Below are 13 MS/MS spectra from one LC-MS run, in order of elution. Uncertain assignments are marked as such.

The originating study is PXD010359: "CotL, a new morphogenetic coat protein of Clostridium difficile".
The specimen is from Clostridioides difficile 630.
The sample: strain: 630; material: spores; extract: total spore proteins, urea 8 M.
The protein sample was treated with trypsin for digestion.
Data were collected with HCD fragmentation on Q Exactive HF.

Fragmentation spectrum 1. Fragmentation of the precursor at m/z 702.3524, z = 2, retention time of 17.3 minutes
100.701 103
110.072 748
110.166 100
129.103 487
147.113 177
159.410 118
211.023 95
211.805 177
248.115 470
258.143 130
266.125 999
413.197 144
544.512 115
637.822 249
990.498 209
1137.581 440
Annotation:
147.113  y1 +K
1137.581  y9
637.822  y10^2 +H
266.125  b3 +GAH
413.197  b4 +F
129.103  y1-H2O
258.143  y2-H2O
248.115  b3-H2O
110.072  immonium H
Best candidate: GAHFLNKEETEK as its M+1 isotope - 0.90
PTMs: none
Protein: Aldehyde-alcohol dehydrogenase (adhE, Q18D77)
Residues: 286-297
Observed mass: 1402.690 Da (M+1 peak)

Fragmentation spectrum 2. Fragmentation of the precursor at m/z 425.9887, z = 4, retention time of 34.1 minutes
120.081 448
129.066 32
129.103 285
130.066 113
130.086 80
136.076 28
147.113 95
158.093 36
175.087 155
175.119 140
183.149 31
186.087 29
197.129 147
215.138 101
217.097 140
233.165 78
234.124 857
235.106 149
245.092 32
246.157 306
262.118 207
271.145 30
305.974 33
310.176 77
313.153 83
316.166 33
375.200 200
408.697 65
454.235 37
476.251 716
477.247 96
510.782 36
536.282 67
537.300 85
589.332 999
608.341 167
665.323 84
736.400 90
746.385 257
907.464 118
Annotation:
147.113  y1 +K
536.282  y5
665.323  y6 +E
907.464  y8 +GK(+57.02)
454.235  y8^2
510.782  y9^2 +L
197.129  b2 +VP
129.103  y1-H2O
130.086  y1-NH3
120.081  immonium F
Best candidate: VPKENLLGK(+57.02)EGQGFK - 0.40 / something else - 0.60
Observed mass: 1699.926 Da

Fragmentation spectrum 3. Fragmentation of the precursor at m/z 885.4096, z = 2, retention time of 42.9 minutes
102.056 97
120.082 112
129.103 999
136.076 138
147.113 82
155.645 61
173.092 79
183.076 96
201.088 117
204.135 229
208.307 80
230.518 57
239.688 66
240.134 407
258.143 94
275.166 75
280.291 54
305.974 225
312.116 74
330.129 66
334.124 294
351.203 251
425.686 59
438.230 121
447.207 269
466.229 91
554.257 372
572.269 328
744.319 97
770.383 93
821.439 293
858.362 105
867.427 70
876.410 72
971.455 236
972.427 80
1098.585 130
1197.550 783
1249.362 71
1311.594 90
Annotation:
147.113  y1 +K
204.135  y2 +G
351.203  y3 +F
466.229  y4 +D
744.319  y6 +YD
858.362  y7 +N
971.455  y8 +I
1197.550  y10 +PE
1311.594  y11 +N
201.088  b2 +EA
330.129  b3 +E
572.269  b5 +KN
129.103  y1-H2O
183.076  b2-H2O
312.116  b3-H2O
554.257  b5-H2O
102.056  a1
173.092  a2
240.134  internal EK-H2O
258.143  internal EK
120.082  immonium F
136.076  immonium Y
Best candidate: EAEKNPEINYDDFGK as its M+1 isotope - 0.99
PTMs: none
Protein: Glucose-1-phosphate adenylyltransferase (glgC, Q18A75)
Residues: 207-221
Observed mass: 1768.805 Da (M+1 peak)

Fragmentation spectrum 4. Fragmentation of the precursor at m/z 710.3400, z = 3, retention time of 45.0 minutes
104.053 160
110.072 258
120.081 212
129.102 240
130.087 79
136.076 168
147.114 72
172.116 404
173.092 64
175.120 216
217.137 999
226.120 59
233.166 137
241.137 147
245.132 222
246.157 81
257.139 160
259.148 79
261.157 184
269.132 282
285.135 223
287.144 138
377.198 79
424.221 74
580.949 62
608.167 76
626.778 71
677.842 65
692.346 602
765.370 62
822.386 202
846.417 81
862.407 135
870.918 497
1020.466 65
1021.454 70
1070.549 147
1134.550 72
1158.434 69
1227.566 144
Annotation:
147.114  y1 +K
377.198  y3 +TE
1227.566  y11
822.386  y15^2
870.918  y16^2 +P
245.132  b2 +MI
129.102  y1-H2O
130.087  y1-NH3
862.407  y16-NH3^2
217.137  a2
104.053  immonium M
110.072  immonium H
136.076  immonium Y
Best candidate: MIGSPPGYVGH(+57.02)DEGGQLTEK - 0.30 / something else - 0.70
Observed mass: 2127.998 Da

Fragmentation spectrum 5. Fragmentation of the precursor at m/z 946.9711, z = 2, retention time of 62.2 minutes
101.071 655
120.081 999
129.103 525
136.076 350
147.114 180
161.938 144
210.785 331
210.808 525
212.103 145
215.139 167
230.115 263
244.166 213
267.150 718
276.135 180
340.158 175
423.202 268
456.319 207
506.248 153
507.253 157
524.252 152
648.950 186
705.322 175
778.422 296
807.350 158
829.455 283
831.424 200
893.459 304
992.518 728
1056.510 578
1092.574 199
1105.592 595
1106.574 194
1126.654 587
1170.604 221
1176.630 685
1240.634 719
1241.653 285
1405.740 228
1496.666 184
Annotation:
147.114  y1 +K
778.422  y6
893.459  y7 +D
1056.510  y8 +Y
1240.634  y10 +AL
423.202  b3 +FFQ
524.252  b4 +T
129.103  y1-H2O
829.455  y7-CH4SO
992.518  y8-CH4SO
1105.592  y9-CH4SO
1176.630  y10-CH4SO
1405.740  y12-CH4SO
267.150  a2
101.071  immonium Q
120.081  immonium F
136.076  immonium Y
Best candidate: FFQTQALYDINTM(+15.99)RK as its M+1 isotope - 0.98
PTMs: oxidation on M13
Protein: Methylenetetrahydrofolate reductase (metF, Q189R6)
Residues: 182-196
Observed mass: 1891.928 Da (M+1 peak)

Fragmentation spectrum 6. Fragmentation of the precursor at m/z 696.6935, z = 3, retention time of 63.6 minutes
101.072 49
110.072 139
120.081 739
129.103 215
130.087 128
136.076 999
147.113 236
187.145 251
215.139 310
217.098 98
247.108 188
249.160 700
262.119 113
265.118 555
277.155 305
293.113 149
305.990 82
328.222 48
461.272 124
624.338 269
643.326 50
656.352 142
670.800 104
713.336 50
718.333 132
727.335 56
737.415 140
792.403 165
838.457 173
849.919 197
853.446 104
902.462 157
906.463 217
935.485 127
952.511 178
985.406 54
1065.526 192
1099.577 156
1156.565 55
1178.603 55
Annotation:
147.113  y1 +K
656.352  y5
643.326  y10^2
792.403  y13^2 +GQI
849.919  y14^2 +D
906.463  y15^2 +L
277.155  b2 +LY
129.103  y1-H2O
130.087  y1-NH3
249.160  a2
101.072  immonium Q
110.072  immonium H
120.081  immonium F
136.076  immonium Y
Best candidate: LYLDGQINRPFN(+0.98)C(+57.02)HVIK - 0.60 / LYLDGQIN(+0.98)RPFNC(+57.02)HVIK - 0.25 / something else - 0.15
Positional isomers that this scan does not fully resolve.
Protein: Anaerobic nitric oxide reductase flavorubredoxin (FlRd) (FlavoRb) (norV, Q18B19)
Residues: 109-125
Observed mass: 2087.059 Da

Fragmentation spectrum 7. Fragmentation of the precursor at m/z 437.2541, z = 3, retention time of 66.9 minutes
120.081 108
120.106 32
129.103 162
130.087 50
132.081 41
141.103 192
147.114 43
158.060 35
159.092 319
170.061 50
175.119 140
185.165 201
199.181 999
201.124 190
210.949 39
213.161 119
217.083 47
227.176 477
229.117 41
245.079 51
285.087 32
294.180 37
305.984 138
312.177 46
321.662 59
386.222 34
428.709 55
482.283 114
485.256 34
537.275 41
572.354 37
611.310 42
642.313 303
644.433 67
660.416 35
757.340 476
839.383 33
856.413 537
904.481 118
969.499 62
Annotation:
175.119  y1 +R
312.177  y2 +H
482.283  y4 +GL
642.313  y5 +C(+57.02)
321.662  y5^2
757.340  y6 +D
856.413  y7 +V
428.709  y7^2
969.499  y8 +I
485.256  y8^2
227.176  b2 +LL
839.383  y7-NH3
199.181  a2
185.165  internal IV-CO
213.161  internal IV
Best candidate: LLIIVDC(+57.02)GLHR as its M+1 isotope - 0.99
PTMs: carbamidomethylation on C7
Protein: Amino acid racemase (CD630_28190, Q183Q8)
Residues: 129-139
Observed mass: 1308.740 Da (M+1 peak)

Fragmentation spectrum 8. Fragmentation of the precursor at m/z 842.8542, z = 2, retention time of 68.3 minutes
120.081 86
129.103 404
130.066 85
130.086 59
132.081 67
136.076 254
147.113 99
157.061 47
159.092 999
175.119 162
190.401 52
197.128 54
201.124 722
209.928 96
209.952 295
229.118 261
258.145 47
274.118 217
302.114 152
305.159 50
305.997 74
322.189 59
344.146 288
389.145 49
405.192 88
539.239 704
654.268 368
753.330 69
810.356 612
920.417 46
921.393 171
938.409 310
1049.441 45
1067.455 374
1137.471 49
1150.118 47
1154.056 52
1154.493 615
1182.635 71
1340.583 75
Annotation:
175.119  y1 +R
322.189  y2 +F
539.239  y4 +GC(+57.02)
654.268  y5 +D
753.330  y6 +V
810.356  y7 +G
938.409  y8 +Q
1067.455  y9 +E
1154.493  y10 +S
1340.583  y11 +W
229.118  b2 +DL
344.146  b3 +D
305.159  y2-NH3
920.417  y8-H2O
921.393  y8-NH3
1049.441  y9-H2O
1137.471  y10-NH3
201.124  a2
274.118  internal WS
302.114  internal DW
389.145  internal DWS
120.081  immonium F
159.092  immonium W
Best candidate: DLDWSEQGVDGC(+57.02)FR as its M+1 isotope - 0.99
PTMs: carbamidomethylation on C12
Protein: Leucine--tRNA ligase (leuS, Q182K8)
Residues: 602-615
Observed mass: 1683.694 Da (M+1 peak)

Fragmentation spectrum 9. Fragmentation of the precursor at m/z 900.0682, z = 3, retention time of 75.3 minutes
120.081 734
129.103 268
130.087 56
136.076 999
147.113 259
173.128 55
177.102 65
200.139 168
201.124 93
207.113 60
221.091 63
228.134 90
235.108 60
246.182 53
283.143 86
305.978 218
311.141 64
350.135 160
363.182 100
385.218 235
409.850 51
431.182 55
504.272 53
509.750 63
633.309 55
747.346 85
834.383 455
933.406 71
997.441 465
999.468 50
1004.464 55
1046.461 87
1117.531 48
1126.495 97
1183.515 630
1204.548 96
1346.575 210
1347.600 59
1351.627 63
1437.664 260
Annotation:
147.113  y1 +K
246.182  y2 +V
504.272  y4 +EE
633.309  y5 +E
747.346  y6 +N
834.383  y7 +S
997.441  y8 +Y
1126.495  y9 +E
1183.515  y10 +G
1346.575  y11 +Y
201.124  b2 +IS
431.182  b4 +DD
933.406  b8
1117.531  b10 +LA
1204.548  b11 +S
1351.627  b12 +F
129.103  y1-H2O
130.087  y1-NH3
173.128  a2
200.139  internal NL-CO
207.113  internal SF-CO
221.091  internal YG
228.134  internal NL
235.108  internal SF
283.143  internal FY-CO
311.141  internal FY
350.135  internal YGE
120.081  immonium F
136.076  immonium Y
Best candidate: ISDDMEKNLASFYGEYSNEEEVK as its M+1 isotope - 0.99
PTMs: none
Protein: Threonine synthase (thrC, Q185Q9)
Residues: 357-379
Observed mass: 2697.183 Da (M+1 peak)

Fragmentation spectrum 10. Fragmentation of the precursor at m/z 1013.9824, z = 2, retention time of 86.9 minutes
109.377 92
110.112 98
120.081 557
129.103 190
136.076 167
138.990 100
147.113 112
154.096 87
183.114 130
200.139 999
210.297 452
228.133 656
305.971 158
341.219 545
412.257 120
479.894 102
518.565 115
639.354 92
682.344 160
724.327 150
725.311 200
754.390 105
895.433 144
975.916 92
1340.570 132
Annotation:
147.113  y1 +K
725.311  y7
1340.570  y13
228.133  b2 +NI
341.219  b3 +I
412.257  b4 +A
129.103  y1-H2O
200.139  a2
120.081  immonium F
136.076  immonium Y
Best candidate: NIIAFGAGIC(+57.02)DGLGYGDN(+0.98)AK - 0.70 / something else - 0.30
Observed mass: 2025.950 Da

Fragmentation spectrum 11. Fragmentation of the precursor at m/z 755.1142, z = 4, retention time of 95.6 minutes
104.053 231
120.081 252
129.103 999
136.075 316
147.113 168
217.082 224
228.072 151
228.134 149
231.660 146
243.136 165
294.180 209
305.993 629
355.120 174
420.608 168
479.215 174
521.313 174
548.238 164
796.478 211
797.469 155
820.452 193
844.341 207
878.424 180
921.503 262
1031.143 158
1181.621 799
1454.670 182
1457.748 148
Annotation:
147.113  y1 +K
294.180  y2 +F
521.313  y4 +NI
820.452  y7 +DAI
921.503  y8 +T
1181.621  y10 +PY
844.341  b7
479.215  b8^2 +L
129.103  y1-H2O
217.082  a2
228.134  internal NL
548.238  internal PYTDA
104.053  immonium M
120.081  immonium F
136.075  immonium Y
Best candidate: DEKNNENLMEQDFKVPYTDAINIFK as its M+2 isotope - 0.75 / DEKNNENLMEQ(+0.98)DFKVPYTDAINIFK as its M+1 isotope - 0.10
The extra dalton could be deamidation or an isotope peak.
Protein: Peptidase propeptide and ypeb domain protein (CD630_16220, Q186H8)
Residues: 49-73
Observed mass: 3016.428 Da (M+2 peak)

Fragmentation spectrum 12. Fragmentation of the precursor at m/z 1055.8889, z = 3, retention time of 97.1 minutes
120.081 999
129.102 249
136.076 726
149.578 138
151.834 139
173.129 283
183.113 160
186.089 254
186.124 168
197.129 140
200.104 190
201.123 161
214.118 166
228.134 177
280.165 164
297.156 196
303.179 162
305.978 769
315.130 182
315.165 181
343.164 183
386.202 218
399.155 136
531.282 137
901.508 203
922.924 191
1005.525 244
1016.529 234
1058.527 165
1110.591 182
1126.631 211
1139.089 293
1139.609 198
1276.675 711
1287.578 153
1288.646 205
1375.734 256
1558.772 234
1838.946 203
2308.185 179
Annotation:
303.179  y2 +QR
531.282  y4 +VE
901.508  y7 +KEI
1016.529  y8 +D
1276.675  y10 +FI
1375.734  y11 +V
1005.525  y17^2
1110.591  y19^2 +PI
1139.089  y20^2 +G
201.123  b2 +VT
315.165  b3 +N
386.202  b4 +A
183.113  b2-H2O
297.156  b3-H2O
173.129  a2
186.089  internal NA
315.130  internal NAE
120.081  immonium F
136.076  immonium Y
Best candidate: VTNAEVGFAGPIGIN(+0.98)ADYVFIDKEIVEQR - 0.80 / VTNAEVGFAGPIGINADYVFIDKEIVEQR as its M+1 isotope - 0.05
The extra dalton could be deamidation or an isotope peak.
Protein: Proline--tRNA ligase 1 (proS1, Q18CD2)
Residues: 325-353
Observed mass: 3164.645 Da

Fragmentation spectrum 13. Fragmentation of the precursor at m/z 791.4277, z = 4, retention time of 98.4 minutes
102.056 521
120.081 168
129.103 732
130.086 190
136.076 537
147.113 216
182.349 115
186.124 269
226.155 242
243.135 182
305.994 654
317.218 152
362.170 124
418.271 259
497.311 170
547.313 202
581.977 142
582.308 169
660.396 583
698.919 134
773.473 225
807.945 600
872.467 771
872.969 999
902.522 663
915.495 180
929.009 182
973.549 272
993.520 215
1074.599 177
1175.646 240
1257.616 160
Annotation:
147.113  y1 +K
317.218  y3 +GI
418.271  y4 +T
547.313  y5 +E
660.396  y6 +L
773.473  y7 +I
902.522  y8 +E
973.549  y9 +A
1074.599  y10 +T
1175.646  y11 +T
497.311  b5
807.945  b15^2
872.467  b16^2 +E
581.977  b16^3
929.009  b17^2 +L
993.520  b18^2 +E
129.103  y1-H2O
130.086  y1-NH3
226.155  internal PK
243.135  internal EL
102.056  immonium E
136.076  immonium Y
582.308  b16^3+i
872.969  b16^2+i
Best candidate: SAPKLPIHRPAPAYDELETTAEILETGIK as its M+2 isotope - 0.99
PTMs: none
Protein: ATP synthase subunit beta (atpD, Q180W5)
Residues: 106-134
Observed mass: 3161.682 Da (M+2 peak)